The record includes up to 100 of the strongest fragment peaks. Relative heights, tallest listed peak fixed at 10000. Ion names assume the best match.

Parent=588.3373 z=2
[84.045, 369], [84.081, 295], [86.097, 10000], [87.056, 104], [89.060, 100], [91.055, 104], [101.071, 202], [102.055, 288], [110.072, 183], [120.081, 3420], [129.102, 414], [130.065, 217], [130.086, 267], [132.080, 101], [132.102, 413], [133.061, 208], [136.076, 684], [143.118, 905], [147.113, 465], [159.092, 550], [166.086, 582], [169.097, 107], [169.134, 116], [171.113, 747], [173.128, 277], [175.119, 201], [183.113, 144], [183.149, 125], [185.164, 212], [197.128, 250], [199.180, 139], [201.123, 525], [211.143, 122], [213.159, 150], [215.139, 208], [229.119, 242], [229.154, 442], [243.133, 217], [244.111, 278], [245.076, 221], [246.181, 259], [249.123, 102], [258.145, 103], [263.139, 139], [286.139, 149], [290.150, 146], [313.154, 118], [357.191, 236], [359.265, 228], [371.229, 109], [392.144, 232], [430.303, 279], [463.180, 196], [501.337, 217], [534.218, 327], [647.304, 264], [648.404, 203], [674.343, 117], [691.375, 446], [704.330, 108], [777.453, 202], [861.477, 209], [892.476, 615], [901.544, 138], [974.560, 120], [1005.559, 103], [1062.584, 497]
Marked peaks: [(147.113, "y1"), (246.181, "y2"), (359.265, "y3"), (430.303, "y4"), (501.337, "y5"), (648.404, "y6"), (777.453, "y7"), (892.476, "y8"), (1005.559, "y9"), (1062.584, "y10"), (171.113, "b2"), (129.102, "y1-H2O"), (130.086, "y1-NH3"), (229.154, "y2-NH3"), (143.118, "a2"), (185.164, "int. LV-CO"), (201.123, "int. ID-CO"), (213.159, "int. LV"), (229.119, "int. ID"), (245.076, "int. DE"), (286.139, "int. GID"), (290.150, "int. FAA"), (392.144, "int. DEF"), (463.180, "int. DEFA"), (84.045, "imm. E-H2O"), (84.081, "imm. K-NH3"), (86.097, "imm. L/I"), (102.055, "imm. E"), (120.081, "imm. F")]
Best match: IGIDEFAALVK (99%)
PTMs: none
Precursor error: +0.2 ppm
Backbone bonds with an ion: 10 of 10
Protein match: Parvalbumin (pvalb4, Q6IMW7)
Order not fixed by the main ion series: none

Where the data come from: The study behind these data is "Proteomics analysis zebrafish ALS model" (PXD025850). Origin (species): Danio rerio. Sample conditions: material: whole larvae; time: 6 days post fertilization. Protease used: trypsin. Data were collected on Q Exactive.